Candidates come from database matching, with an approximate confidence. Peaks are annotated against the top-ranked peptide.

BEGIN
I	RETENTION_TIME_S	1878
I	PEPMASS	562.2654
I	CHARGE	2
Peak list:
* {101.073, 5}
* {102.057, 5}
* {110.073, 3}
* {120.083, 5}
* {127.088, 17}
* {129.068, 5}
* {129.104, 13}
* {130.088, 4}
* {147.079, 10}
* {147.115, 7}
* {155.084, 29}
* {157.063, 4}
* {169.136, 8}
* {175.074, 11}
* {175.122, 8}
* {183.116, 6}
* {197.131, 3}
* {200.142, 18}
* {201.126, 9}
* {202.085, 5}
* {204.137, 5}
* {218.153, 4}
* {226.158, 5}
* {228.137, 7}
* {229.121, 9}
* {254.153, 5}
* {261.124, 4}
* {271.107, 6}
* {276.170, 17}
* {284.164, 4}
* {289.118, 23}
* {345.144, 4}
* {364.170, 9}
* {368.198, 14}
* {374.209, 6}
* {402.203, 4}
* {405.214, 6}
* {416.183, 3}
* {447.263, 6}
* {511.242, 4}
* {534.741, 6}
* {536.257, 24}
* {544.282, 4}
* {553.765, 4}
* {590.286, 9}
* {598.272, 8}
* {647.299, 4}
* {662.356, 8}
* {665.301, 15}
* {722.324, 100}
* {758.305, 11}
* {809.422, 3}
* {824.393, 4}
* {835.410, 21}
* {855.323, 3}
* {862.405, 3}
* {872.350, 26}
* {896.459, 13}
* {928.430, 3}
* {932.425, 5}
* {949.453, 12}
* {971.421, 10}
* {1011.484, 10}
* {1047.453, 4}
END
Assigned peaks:
102.057 immonium E
147.079 a2
157.063 b2-H2O
175.074 b2
175.122 y1
200.142 int(NL-CO)
202.085 int(SN)
228.137 int(NL)
261.124 a3
271.107 b3-H2O
276.170 y2
289.118 b3
374.209 a4
402.203 b4
405.214 y3
536.257 y4
665.301 y5
722.324 y6
835.410 y7
932.425 y8-NH3
949.453 y8
Suggested sequence: SSNLGEMETR [very strong]
PTMs: none
Chemical formula: C43H74N14O19S
Precursor mass error: +16.6 ppm
Matched intensity: 49%
Bond coverage: 8 of 9
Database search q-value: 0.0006
Organism: Carnobacterium maltaromaticum
Specificity: one end was not made by the enzyme
Order not fixed by the main ion series: none

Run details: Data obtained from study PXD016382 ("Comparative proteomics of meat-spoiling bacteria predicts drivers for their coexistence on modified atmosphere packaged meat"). Conditions of this sample: material: bacterial cells; medium: meat simulation medium; time: exponential growth phase. enzyme=trypsin. Acquisition: HCD on Q Exactive HF-X.